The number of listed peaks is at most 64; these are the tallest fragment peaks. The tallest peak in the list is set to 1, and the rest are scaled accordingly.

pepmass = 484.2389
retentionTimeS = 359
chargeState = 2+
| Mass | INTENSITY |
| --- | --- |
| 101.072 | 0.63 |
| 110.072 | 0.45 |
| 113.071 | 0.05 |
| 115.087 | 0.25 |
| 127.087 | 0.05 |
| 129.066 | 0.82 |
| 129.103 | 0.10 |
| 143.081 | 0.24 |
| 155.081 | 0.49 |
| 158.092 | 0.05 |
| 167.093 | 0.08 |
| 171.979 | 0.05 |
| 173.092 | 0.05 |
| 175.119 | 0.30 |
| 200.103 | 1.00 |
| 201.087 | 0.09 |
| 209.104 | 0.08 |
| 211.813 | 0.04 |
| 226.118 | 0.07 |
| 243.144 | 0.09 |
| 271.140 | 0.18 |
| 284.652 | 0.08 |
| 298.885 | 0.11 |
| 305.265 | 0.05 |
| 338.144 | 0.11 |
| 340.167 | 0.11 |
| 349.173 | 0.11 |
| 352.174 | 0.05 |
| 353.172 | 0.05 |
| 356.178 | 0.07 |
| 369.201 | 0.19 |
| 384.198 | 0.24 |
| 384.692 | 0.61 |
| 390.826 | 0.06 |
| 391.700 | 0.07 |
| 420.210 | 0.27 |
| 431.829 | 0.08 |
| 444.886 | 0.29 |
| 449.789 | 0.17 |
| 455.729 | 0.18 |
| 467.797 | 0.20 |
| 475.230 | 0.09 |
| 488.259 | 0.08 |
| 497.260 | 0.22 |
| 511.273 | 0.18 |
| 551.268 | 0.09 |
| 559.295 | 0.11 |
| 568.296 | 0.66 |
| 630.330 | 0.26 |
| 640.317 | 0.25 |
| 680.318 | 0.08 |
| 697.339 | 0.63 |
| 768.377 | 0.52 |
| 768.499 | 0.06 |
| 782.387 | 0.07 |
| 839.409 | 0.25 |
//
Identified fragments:
- a2, 101.072
- immonium H, 110.072
- int AA-CO, 115.087
- b2, 129.066
- int AA, 143.081
- y1-NH3, 158.092
- int AE-CO, 173.092
- y1, 175.119
- b3, 200.103
- int AE, 201.087
- a4, 243.144
- b4, 271.140
- y4^2, 284.652
- y5-H2O^2, 340.167
- y5^2, 349.173
- y2-NH3, 352.174
- y2, 369.201
- y6^2, 384.692
- y7^2, 420.210
- y8^2, 455.729
- prec-H2O^2, 475.230
- y3, 497.260
- y4-NH3, 551.268
- y4, 568.296
- y5-NH3, 680.318
- y5, 697.339
- y6, 768.377
- y7, 839.409
Proposed peptide: GAAAEAQH(cam)R 90%
PTMs: carbamidomethylation on H8
Formula: C38H62N16O14
Monoisotopic mass: 966.4631 Da
Precursor error: +0.1 ppm
Explained intensity: 70%
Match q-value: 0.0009
Residues whose order the peaks leave open: none

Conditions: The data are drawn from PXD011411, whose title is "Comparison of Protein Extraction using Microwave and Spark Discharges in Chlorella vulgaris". Sample species: Chlorella vulgaris. Sample details: material: whole cells; treatment: spark discharge; extract: pellet; time: directly processed. The sample was digested using trypsin. Instrument: Q Exactive, HCD.